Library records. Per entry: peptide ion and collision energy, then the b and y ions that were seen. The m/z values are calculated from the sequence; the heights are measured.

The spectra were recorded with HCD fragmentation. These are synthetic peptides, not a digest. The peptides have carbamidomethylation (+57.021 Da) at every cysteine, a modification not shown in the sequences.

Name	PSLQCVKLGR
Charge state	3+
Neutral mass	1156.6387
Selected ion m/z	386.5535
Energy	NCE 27
860.477 (150) <y7>
732.419 (280) <y6>
586.265 (30) <b5>
572.388 (110) <y5>
530.800 (1000) <y9^2>
487.284 (280) <y8^2>
473.319 (240) <y4>
430.742 (160) <y7^2>
426.235 (50) <b4>
366.713 (60) <y6^2>
345.224 (210) <y3>
298.176 (10) <b3>
237.163 (20) <y4^2>
232.140 (100) <y2>
185.092 (80) <b2>
175.119 (40) <y1>

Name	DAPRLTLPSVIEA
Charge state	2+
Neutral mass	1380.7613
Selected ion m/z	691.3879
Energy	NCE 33
1163.678 (303) <b11>
1050.594 (1000) <b10>
951.526 (357) <b9>
767.441 (732) <b7>
654.357 (125) <b6>
615.335 (161) <y6>
582.343 (36) <b11^2>
553.309 (36) <b5>
525.801 (179) <b10^2>
476.267 (143) <b9^2>
440.225 (36) <b4>
432.751 (125) <b8^2>
384.224 (54) <b7^2>
332.182 (268) <y3>
219.098 (322) <y2>
187.071 (71) <b2>

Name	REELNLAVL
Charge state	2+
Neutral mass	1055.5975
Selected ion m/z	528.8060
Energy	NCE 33
925.510 (140) <b8>
826.442 (1000) <b7>
755.405 (500) <b6>
642.321 (630) <b5>
528.278 (60) <b4>
415.194 (50) <b3>
413.725 (20) <b7^2>
378.206 (100) <b6^2>
321.664 (90) <b5^2>
231.170 (170) <y2>
132.102 (90) <y1>

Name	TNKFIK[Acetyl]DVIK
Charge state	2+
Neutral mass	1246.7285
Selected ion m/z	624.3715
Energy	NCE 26
1101.630 (320) <b9>
1032.645 (290) <y8>
988.546 (380) <b8>
904.550 (1000) <y7>
889.478 (280) <b7>
774.451 (140) <b6>
757.482 (460) <y6>
644.398 (320) <y5>
604.345 (160) <b5>
573.848 (190) <y9^2>
516.826 (650) <y8^2>
494.777 (120) <b8^2>
491.261 (280) <b4>
474.292 (140) <y4>
445.243 (50) <b7^2>
359.265 (180) <y3>
344.193 (200) <b3>
260.197 (440) <y2>
216.098 (250) <b2>
147.113 (660) <y1>